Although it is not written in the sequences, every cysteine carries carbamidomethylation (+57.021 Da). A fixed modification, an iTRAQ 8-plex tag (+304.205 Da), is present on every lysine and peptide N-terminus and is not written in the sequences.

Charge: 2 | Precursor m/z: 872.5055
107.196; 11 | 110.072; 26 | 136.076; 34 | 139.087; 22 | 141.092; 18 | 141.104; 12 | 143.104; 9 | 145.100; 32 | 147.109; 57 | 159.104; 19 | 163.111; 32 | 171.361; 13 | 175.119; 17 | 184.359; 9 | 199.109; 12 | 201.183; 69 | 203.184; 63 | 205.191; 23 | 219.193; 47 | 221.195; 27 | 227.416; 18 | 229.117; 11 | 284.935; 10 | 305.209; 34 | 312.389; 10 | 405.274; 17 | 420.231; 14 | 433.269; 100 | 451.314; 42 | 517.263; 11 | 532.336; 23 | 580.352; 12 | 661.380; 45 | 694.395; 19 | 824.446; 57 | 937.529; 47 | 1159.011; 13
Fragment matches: 451.314: y1 | 580.352: y2 | 694.395: y3 | 433.269: b1 | 532.336: b2 | 661.380: b3 | 824.446: b4 | 937.529: b5 | 405.274: a1 | 136.076: immonium Y | 305.209: whole tag
Candidate sequences: {"QVEYLINEK": "almost certain"}
Precursor error: -3.6 ppm | Bond coverage: 8 of 8 | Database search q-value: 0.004 | Measured neutral mass: 1742.996 Da | Residues whose order the peaks leave open: none

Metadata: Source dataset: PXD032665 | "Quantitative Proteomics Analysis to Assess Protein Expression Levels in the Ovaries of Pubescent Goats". Origin (species): Capra hircus. enzyme=trypsin. What were the spectra measured on? Q Exactive HF.